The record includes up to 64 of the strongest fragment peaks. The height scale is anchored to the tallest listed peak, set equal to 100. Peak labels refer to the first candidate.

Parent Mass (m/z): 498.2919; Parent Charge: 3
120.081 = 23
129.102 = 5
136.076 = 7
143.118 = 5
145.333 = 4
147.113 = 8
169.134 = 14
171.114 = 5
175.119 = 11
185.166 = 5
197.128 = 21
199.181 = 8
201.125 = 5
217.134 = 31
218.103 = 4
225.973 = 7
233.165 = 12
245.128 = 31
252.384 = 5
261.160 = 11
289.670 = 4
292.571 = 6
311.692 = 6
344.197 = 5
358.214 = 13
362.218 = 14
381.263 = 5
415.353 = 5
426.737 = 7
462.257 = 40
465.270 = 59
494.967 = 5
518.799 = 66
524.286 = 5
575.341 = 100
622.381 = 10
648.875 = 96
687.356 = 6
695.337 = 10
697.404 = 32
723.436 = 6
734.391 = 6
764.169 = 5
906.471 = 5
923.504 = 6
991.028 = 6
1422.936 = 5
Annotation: 120.081: F immonium, 169.134: a2, 175.119: y1, 197.128: b2, 217.134: int. PF-CO, 233.165: int. FL-CO, 245.128: int. PF, 261.160: int. FL, 311.692: y5(2+), 344.197: b3, 358.214: int. PFL, 362.218: y6(2+), 426.737: y7(2+), 462.257: y8(2+), 465.270: y12(3+), 518.799: y9(2+), 575.341: y10(2+), 622.381: y5, 648.875: y11(2+), 697.404: y12(2+), 906.471: y8-NH3, 923.504: y8
Proposed sequence: VPFLLAETPPRPR 99%
Chemical formula: C70H113N19O17
Calculated mass: 1491.8562 Da
Matched intensity: 81%
Neutral mass: 1491.854 Da
Residues the ladder does not order: P9-P12

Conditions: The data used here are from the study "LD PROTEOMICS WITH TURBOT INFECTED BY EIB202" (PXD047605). The biological material was derived from Scophthalmus maximus. Conditions of this sample: material: liver lipid droplets; time: 48 hours post-injection; treatment: PBS injection (control). Digested with trypsin. Instrument used: Q Exactive HF. Fragmentation used: HCD.